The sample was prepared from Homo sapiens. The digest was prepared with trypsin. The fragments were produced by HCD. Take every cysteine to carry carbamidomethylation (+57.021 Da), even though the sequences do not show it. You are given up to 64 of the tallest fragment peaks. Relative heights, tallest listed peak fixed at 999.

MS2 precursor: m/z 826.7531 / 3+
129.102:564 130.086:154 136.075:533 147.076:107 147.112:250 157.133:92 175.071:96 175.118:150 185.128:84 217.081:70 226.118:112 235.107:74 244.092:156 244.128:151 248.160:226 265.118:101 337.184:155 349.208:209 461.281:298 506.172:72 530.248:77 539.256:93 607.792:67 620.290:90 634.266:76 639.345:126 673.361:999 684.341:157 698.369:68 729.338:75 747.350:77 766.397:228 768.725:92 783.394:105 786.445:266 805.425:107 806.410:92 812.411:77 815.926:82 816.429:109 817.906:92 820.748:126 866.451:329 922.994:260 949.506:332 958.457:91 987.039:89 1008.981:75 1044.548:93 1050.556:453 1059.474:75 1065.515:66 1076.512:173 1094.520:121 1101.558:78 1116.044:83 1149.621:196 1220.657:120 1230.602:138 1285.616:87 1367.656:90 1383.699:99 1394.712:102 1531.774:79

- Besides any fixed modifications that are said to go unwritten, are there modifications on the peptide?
  No modification to report.

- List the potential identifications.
  - SSSEDKITVHFINRDGETLTTK: very strong

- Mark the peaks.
  y1 147.112
y2 248.160
y3 349.208
y12 1394.712
y13 1531.774
y13^2 766.397
y14^2 815.926
y15^2 866.451
y16^2 922.994
y17^2 987.039
y18^2 1044.548
y20^3 768.725
b2 175.071
b5 506.172
b6 634.266
b7 747.350
b17^2 958.457
b18^2 1008.981
b19^2 1065.515
b20^2 1116.044
y1-H2O 129.102
y1-NH3 130.086
b3-H2O 244.092
b7-H2O 729.338
b11-NH3^2 607.792
a2 147.076
prec-H2O^3 820.748
y14^2 isotope 816.429